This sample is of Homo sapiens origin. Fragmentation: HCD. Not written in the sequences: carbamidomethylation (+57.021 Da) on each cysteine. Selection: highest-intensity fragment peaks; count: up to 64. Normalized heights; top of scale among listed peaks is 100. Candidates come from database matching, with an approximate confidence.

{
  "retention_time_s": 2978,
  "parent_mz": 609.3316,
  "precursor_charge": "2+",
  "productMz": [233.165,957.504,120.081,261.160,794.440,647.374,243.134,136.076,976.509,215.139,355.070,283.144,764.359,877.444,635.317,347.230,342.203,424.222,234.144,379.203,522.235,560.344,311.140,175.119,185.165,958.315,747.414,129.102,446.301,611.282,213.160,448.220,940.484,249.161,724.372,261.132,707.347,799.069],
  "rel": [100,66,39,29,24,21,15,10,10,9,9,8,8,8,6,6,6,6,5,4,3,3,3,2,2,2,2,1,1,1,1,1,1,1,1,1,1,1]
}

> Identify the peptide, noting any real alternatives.
FIYFSNVISK
Probability: 0.99

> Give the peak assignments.
234.144 -> y(2), 347.230 -> y(3), 446.301 -> y(4), 560.344 -> y(5), 647.374 -> y(6), 794.440 -> y(7), 957.504 -> y(8), 261.160 -> b(2), 424.222 -> b(3), 129.102 -> y(1)-H2O, 940.484 -> y(8)-NH3, 233.165 -> a(2), 185.165 -> int(VI-CO), 213.160 -> int(VI), 283.144 -> int(YF-CO), 311.140 -> int(YF), 448.220 -> int(FSNV), 120.081 -> imm(F), 136.076 -> imm(Y)

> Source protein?
Vacuolar protein sorting-associated protein 45 (VPS45, Q9NRW7), residues 95 to 104.

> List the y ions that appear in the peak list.
y2, y3, y4, y5, y6, y7 and y8.